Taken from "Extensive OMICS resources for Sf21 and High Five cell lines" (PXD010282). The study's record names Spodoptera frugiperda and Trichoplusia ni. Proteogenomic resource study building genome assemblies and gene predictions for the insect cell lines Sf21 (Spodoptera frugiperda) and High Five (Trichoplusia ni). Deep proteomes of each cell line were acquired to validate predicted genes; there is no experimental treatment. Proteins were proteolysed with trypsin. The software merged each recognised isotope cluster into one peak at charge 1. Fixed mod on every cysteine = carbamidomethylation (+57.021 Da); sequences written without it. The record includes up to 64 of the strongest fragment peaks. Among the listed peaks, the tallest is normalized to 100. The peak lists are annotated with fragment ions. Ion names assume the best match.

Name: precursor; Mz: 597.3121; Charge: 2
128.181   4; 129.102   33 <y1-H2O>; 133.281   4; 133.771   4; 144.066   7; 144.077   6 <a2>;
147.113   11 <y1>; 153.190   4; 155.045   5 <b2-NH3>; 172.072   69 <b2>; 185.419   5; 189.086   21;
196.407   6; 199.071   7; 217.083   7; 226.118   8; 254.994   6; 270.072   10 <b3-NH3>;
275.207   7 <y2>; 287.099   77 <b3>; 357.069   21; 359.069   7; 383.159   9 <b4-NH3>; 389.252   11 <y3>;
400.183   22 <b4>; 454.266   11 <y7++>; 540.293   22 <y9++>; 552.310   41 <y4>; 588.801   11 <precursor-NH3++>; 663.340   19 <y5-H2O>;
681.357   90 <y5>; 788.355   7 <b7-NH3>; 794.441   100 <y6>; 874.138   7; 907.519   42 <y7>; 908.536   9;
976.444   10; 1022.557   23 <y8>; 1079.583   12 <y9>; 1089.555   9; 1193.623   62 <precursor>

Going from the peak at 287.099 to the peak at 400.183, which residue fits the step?
It works out to 113.084, which fits leucine or isoleucine (L/I) (residue mass 113.084).

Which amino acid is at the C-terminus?
Lysine (K)

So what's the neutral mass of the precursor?
From (m/z − 1.00728) × 2 we get 1192.610 Da.

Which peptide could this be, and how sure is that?
NGDLLEYNKK
Match probability: 99%